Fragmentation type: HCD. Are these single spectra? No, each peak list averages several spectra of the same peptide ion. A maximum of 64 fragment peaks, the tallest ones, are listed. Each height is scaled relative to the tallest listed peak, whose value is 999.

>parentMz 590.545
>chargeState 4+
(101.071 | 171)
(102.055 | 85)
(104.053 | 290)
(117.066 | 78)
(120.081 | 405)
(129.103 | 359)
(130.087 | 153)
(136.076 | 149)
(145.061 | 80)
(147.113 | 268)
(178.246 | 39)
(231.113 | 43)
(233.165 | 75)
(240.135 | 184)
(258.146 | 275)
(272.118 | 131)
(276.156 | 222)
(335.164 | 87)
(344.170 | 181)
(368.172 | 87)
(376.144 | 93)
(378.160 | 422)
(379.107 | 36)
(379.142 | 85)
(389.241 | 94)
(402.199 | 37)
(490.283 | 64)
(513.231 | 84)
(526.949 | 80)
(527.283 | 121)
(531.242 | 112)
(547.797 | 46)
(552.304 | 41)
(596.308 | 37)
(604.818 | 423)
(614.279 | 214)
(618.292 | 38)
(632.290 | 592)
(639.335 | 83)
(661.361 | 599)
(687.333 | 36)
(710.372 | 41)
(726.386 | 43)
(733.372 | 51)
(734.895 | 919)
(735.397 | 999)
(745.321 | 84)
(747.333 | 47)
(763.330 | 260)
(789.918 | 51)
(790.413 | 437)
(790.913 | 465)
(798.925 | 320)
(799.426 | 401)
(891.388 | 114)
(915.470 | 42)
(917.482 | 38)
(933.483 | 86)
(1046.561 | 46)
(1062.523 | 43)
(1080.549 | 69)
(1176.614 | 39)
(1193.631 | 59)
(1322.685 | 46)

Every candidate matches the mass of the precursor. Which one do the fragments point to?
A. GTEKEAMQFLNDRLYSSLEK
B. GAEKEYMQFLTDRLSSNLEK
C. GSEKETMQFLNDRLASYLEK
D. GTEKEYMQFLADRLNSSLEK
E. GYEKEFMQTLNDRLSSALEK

It's C: GSEKETMQFLNDRLASYLEK. Per candidate, the matched b and y ions number 5 for A, 4 for B, 18 for C, 5 for D and 4 for E.

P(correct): 99%
Assignments:
| m/z | ion |
|---|---|
| 101.071 | Q immonium |
| 102.055 | E immonium |
| 104.053 | M immonium |
| 117.066 | a2 |
| 120.081 | F immonium |
| 129.103 | y1-H2O |
| 130.087 | y1-NH3 |
| 136.076 | Y immonium |
| 145.061 | b2 |
| 147.113 | y1 |
| 258.146 | y2-H2O |
| 276.156 | y2 |
| 389.241 | y3 |
| 402.199 | b4 |
| 490.283 | y8^2 |
| 513.231 | b5-H2O |
| 531.242 | b5 |
| 547.797 | y9^2 |
| 552.304 | y4 |
| 596.308 | y10-NH3^2 |
| 604.818 | y10^2 |
| 614.279 | b6-H2O |
| 632.290 | b6 |
| 639.335 | y5 |
| 661.361 | y11^2 |
| 710.372 | y6 |
| 726.386 | y12-NH3^2 |
| 734.895 | y12^2 |
| 735.397 | y12^2 M+1 |
| 745.321 | b7-H2O |
| 763.330 | b7 |
| 789.918 | y13-H2O^2 |
| 790.413 | y13-NH3^2 |
| 790.913 | y13-NH3^2 M+1 |
| 798.925 | y13^2 |
| 799.426 | y13^2 M+1 |
| 891.388 | b8 |